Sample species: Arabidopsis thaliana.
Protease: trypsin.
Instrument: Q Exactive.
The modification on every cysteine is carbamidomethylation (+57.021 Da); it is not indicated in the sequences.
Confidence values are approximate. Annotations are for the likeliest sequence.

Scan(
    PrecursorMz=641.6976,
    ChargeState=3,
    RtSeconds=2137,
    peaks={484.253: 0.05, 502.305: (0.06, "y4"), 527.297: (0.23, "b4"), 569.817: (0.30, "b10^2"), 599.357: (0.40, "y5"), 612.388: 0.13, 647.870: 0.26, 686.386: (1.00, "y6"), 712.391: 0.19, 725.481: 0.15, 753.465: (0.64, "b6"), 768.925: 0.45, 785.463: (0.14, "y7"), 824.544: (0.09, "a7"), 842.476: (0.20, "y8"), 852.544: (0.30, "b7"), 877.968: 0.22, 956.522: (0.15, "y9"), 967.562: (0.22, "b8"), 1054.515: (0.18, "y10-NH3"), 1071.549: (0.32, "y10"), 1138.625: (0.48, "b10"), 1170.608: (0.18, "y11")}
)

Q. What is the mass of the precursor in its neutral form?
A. Taking the proton mass 1.00728 off the m/z and then multiplying by 3 gives 1922.071 Da.

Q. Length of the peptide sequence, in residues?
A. Peptide length = 17 residues.

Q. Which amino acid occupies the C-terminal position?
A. Arginine (R)

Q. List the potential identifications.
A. RLEQLLVDNGVSPEVVR
ID confidence: very strong, 99%
Alternative assignments: none in contention

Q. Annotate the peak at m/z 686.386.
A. You are looking at y6 at m/z 686.386, which corresponds to the last 6 residues (SPEVVR), charge 1+.

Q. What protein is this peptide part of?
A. Glycine--tRNA ligase, chloroplastic/mitochondrial 2 (EDD1, Q8L785), residues 910 to 926; number of other genes with the same peptide: 4.

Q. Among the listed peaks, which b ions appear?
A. b4, b6, b7, b8 and b10.